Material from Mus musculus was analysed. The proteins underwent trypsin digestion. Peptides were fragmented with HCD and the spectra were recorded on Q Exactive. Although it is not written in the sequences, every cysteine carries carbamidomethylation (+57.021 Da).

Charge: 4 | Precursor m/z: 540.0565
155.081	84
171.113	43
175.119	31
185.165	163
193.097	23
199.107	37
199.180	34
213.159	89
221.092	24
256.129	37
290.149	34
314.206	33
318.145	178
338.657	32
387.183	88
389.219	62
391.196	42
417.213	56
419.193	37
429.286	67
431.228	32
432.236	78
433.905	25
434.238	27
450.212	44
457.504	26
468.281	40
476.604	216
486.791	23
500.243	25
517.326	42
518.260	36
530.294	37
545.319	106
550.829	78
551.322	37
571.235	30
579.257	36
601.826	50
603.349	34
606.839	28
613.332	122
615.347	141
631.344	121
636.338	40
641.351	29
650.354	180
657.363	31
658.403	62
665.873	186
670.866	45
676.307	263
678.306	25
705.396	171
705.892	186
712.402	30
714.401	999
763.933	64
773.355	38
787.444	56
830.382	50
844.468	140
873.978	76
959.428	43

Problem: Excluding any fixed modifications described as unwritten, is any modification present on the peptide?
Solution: Negative.

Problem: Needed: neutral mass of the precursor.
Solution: Neutral mass = 4 × (m/z − 1.00728) = 2156.197 Da.

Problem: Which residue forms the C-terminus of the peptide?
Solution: Lysine, symbol K.

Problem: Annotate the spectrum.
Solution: 429.286 -> y(7)^2, 550.829 -> y(9)^2, 615.347 -> y(10)^2, 665.873 -> y(11)^2, 714.401 -> y(12)^2, 476.604 -> y(12)^3, 763.933 -> y(13)^2, 873.978 -> y(15)^2, 213.159 -> b(2), 314.206 -> b(3), 468.281 -> b(5), 631.344 -> b(6), 606.839 -> y(10)-NH3^2, 657.363 -> y(11)-NH3^2, 705.396 -> y(12)-H2O^2, 705.892 -> y(12)-NH3^2, 613.332 -> b(6)-H2O, 712.402 -> b(7)-H2O, 185.165 -> a(2), 603.349 -> a(6), 155.081 -> internal PG, 171.113 -> internal TP-CO, 193.097 -> internal GY-CO, 199.107 -> internal TP, 221.092 -> internal GY, 256.129 -> internal TPG, 318.145 -> internal PGY, 417.213 -> internal PGYV, 419.193 -> internal TPGY, 571.235 -> internal PTEQD

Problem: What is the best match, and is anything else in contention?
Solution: LVTPGYVPTEQDVLRSRVK
Estimated probability: 0.99

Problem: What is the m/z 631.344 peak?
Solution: Peak m/z 631.344 -> b(6): the first 6 residues (LVTPGY), charge 1+.

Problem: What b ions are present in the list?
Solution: b2, b3, b5 and b6.

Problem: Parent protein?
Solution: Guanine nucleotide-binding protein G(t) subunit alpha-1 (Gnat1, P20612), residues 158 to 176.

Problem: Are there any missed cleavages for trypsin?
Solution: 2 altogether: after R15 and R17.